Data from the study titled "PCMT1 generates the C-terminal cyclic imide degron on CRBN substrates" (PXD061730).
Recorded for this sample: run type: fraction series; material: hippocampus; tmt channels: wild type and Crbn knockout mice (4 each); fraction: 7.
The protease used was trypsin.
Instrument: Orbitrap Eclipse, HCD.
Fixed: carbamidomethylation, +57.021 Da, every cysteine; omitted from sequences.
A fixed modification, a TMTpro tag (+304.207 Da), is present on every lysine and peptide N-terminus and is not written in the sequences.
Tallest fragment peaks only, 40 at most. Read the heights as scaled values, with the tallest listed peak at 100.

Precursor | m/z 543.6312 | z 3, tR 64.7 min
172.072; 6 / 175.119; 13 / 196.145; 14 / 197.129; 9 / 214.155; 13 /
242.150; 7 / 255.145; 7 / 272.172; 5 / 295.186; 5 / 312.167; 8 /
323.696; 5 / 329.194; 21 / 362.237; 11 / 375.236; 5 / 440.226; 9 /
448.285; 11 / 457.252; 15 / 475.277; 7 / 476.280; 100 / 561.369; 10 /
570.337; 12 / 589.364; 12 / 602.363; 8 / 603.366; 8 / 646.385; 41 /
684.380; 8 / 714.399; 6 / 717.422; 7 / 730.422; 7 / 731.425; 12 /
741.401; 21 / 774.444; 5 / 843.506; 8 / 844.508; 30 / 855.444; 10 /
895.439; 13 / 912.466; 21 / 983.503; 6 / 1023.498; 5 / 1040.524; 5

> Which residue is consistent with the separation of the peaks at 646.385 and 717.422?
A gap of 71.037 fits alanine (A), residue mass 71.037.

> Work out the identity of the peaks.
175.119: y1, 272.172: y2, 329.194: y3, 457.252: y4, 570.337: y5, 684.380: y6, 741.401: y7, 855.444: y8, 912.466: y9, 983.503: y10, 1040.524: y11, 362.237: b1, 476.280: b2, 589.364: b3, 646.385: b4, 717.422: b5, 774.444: b6, 255.145: y2-17, 312.167: y3-17, 440.226: y4-17, 895.439: y9-17, 1023.498: y11-17, 448.285: a2, 561.369: a3, 172.072: int GN, 214.155: int LQ-28, 242.150: int LQ

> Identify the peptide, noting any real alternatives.
GNLGAGNGNLQGPR 0.99

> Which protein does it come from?
Matrin-3 (MATR3, P43243, Homo sapiens), residues 374 to 387; it is shared, with other genes numbering 2.

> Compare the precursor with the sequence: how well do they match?
Error in ppm: +0.2 (calculated m/z 543.6311).

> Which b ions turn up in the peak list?
b1, b2, b3, b4, b5 and b6.